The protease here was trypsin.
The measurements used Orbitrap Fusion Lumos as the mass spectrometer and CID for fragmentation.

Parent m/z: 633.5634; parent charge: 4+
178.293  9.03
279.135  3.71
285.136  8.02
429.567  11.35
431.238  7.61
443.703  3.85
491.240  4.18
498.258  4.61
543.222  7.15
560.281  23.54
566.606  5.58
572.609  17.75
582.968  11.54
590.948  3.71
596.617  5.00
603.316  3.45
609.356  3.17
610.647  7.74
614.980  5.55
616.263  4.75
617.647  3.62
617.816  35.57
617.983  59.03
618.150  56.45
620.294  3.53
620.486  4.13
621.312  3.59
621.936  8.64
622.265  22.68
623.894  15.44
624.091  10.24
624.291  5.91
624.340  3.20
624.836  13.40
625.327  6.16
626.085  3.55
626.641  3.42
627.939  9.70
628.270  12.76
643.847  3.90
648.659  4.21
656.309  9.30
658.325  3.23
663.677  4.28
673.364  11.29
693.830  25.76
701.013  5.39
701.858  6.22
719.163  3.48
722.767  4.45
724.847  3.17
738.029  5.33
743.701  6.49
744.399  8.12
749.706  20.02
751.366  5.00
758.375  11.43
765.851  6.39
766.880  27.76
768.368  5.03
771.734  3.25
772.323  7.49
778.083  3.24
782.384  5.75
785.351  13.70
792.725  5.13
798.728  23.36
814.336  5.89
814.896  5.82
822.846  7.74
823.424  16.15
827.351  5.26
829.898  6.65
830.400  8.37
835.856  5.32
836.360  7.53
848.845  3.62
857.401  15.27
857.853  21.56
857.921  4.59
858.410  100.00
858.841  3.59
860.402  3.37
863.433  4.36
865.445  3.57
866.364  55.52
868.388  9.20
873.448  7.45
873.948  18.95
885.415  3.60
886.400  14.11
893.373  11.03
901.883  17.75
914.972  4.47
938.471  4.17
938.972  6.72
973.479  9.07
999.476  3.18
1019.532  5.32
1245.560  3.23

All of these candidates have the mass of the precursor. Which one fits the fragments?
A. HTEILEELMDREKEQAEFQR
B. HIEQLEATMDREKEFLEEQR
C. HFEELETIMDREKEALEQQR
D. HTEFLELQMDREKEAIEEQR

C: HFEELETIMDREKEALEQQR.

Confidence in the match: near certain
Marked peaks: 285.136 is b_2 | 429.567 is y_10 3+ | 431.238 is y_3 | 443.703 is b_7 2+ | 491.240 is b_8-H2O 2+ | 543.222 is b_4 | 560.281 is y_4 | 582.968 is y_14 3+ | 596.617 is b_14 3+ | 620.294 is b_15 3+ | 643.847 is y_10 2+ | 656.309 is b_5 | 663.677 is y_16 3+ | 673.364 is y_5 | 744.399 is y_6 | 749.706 is y_18 3+ | 758.375 is y_12-NH3 2+ | 765.851 is b_12 2+ | 766.880 is y_12 2+ | 785.351 is b_6 | 798.728 is y_19 3+ | 823.424 is y_13 2+ | 829.898 is b_13 2+ | 830.400 is b_13 2+ iso1 | 868.388 is b_7-H2O | 873.448 is y_7 | 873.948 is y_14 2+ | 885.415 is b_14-H2O 2+ | 886.400 is b_7 | 938.471 is y_15 2+ | 938.972 is y_15 2+ iso1 | 999.476 is b_8 | 1245.560 is b_10